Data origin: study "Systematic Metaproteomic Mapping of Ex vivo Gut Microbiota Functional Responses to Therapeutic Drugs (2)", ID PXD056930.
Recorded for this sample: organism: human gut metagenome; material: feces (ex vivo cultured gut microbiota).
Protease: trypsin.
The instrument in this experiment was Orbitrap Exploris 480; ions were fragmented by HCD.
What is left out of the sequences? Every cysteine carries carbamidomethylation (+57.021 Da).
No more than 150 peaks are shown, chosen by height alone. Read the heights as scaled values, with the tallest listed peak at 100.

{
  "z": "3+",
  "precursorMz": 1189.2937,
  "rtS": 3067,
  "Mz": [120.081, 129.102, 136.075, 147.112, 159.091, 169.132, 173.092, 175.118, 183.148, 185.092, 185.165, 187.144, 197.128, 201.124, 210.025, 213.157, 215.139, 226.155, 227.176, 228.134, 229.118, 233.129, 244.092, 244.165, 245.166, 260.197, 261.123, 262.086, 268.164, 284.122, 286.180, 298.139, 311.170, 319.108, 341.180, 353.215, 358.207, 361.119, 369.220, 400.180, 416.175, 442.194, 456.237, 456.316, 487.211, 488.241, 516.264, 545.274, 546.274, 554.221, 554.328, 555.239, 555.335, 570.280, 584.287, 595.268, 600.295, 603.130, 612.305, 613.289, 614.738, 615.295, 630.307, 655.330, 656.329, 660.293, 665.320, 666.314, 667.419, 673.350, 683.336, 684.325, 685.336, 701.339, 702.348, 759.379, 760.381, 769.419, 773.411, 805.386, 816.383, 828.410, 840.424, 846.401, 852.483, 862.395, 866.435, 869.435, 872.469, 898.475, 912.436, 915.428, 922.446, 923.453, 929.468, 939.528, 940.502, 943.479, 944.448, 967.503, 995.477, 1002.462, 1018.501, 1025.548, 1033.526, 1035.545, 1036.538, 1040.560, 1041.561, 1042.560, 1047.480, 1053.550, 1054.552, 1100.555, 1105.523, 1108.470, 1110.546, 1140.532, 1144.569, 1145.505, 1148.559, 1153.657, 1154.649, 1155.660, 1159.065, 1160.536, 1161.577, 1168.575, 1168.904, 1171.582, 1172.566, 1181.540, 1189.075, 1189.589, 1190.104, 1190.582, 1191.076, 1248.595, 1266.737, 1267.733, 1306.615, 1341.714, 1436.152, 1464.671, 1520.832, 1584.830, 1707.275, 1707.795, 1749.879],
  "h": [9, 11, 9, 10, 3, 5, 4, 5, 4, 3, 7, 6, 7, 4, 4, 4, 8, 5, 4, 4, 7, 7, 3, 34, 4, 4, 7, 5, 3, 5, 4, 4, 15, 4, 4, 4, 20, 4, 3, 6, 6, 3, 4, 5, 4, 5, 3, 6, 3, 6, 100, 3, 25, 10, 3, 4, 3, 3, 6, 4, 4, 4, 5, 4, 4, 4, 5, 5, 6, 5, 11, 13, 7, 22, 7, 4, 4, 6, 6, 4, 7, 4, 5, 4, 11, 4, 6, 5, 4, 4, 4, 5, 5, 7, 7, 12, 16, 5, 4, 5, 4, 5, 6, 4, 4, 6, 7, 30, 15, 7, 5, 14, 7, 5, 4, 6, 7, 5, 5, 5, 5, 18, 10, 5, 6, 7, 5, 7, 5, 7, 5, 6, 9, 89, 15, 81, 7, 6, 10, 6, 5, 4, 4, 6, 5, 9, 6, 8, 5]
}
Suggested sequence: TIATENAPAAIGPYVQGVDLGNM[Oxidation]IITSGQIPVNPK (90%)
Formula: C157H257N41O51S; Calculated mass: 3564.8498 Da; Precursor error: +2.7 ppm; Neutral mass: 3564.859 Da
Ions assigned: 554.328 [y5]; 244.165 [y2]; 1040.560 [y10]; 555.335 [y5+i]; 701.339 [b7]; 358.207 [y3]; 1153.657 [y11]; 1041.561 [y10+i]; 311.170 [PVN internal]; 1053.550 [b11]; 684.325 [b7-NH3]; 939.528 [y9]; 129.102 [y1-H2O]; 852.483 [y8]; 683.336 [b7-H2O]; 1266.737 [y12]; 147.112 [y1]; 136.075 [imm(Y)]; 1584.830 [y15]; 215.139 [b2]; 1054.552 [b11+i]; 1036.538 [b11-NH3]; 261.123 [PY internal]; 233.129 [PY-CO internal]; 1171.582 [y22-NH3²⁺]; 1042.560 [y10+2i]; 923.453 [b10-NH3]; 702.348 [b7+i]; 197.128 [b2-H2O]; 229.118 [DL internal]; 612.305 [b6-H2O]; 416.175 [ATEN internal]; 187.144 [a2]; 400.180 [QGVD internal]; 667.419 [y6]; 1267.733 [y12+i]; 545.274 [PYVQG internal]; 1035.545 [b11-H2O]; 226.155 [y2-H2O]; 922.446 [b10-H2O]; 869.435 [b9]; 1520.832 [y15-CH4SO]; 262.086 [NM[Oxidation] internal]; 630.307 [b6]; 673.350 [a7]; 341.180 [y3-NH3]; 898.475 [y17-NH3²⁺]; 319.108 [GNM[Oxidation] internal]; 613.289 [b6-NH3]; 228.134 [VQ internal]; 173.092 [AT internal]; 245.166 [y2+i]; 353.215 [PAAI internal]; 227.176 [II internal]; 201.124 [DL-CO internal]; 286.180 [b3]; 546.274 [PYVQG internal+i]; 516.264 [b5]; 268.164 [b3-H2O]; 244.092 [EN internal]